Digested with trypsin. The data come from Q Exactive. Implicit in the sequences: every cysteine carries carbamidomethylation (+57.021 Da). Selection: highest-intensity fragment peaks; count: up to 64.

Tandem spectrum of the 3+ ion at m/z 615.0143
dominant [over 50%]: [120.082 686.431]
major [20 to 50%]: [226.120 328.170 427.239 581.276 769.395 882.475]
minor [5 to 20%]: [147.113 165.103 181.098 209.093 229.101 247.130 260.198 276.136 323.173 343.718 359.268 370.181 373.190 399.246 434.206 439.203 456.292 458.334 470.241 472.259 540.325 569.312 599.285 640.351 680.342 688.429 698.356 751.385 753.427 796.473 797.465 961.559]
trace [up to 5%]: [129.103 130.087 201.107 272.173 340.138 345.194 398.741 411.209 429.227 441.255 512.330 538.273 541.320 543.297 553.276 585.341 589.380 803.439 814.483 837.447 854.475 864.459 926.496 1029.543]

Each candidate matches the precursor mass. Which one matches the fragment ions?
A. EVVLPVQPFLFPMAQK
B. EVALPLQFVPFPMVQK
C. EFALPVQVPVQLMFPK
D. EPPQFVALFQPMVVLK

D (EPPQFVALFQPMVVLK). Totals of matched b and y ions: 1 for A, 1 for B, 1 for C and 14 for D.

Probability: 0.99
Labelled peaks:
immonium F	120.082
y6	686.431
int. PMV	328.170
int. PMVV	427.239
b8	882.475
b5-H2O	581.276
int. PQ	226.120
b7	769.395
y7-NH3	797.465
int. PM	229.101
int. QF	276.136
b6-H2O	680.342
int. PPQFV	569.312
y6(2+)	343.718
y3	359.268
y2	260.198
int. PMVVL	540.325
b4-H2O	434.206
int. PQF	373.190
b7-H2O	751.385
y1	147.113
y4	458.334
b2-H2O	209.093
int. PQFV	472.259
int. PPQF	470.241
int. PPQ	323.173
y8	961.559
b6	698.356
b5	599.285
int. PPQFVA	640.351
int. PM-CO	201.107
y1-H2O	129.103
b9	1029.543
y5	589.380
a8	854.475
y7	814.483
b8-H2O	864.459
int. PQFVA	543.297
y1-NH3	130.087